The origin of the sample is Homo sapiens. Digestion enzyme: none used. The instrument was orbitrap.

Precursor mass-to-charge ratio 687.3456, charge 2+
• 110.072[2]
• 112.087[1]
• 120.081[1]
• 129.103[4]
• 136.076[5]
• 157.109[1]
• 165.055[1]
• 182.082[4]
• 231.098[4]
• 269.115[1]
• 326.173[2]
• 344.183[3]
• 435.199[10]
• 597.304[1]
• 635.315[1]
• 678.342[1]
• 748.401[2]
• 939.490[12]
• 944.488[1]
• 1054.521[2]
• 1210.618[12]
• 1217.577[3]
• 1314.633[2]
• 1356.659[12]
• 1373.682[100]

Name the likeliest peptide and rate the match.
RYDSLLGRSGSY
How sure: confident
Lower-ranked matches: n/a

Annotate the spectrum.
parent	1373.68
y9	939.49
b3	435.20
Imm-Y	136.08
y1	182.08
y11	1217.58
b6	748.40
y10	1054.52
y2	269.12
Imm-R-NH3	112.09
b5	635.32
parent-H2O(2+)	678.34
b8-NH3	944.49

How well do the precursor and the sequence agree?
Calculated m/z 687.3440 implies an error of +2.3 ppm.

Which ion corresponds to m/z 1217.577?
Peak m/z 1217.577 -> y11: the last 11 residues (YDSLLGRSGSY), charge 1+.

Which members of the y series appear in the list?
y1, y2, y9, y10 and y11.

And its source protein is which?
Protein phosphatase 1 regulatory subunit 12A (PPP1R12A, O14974), residues 900 to 911.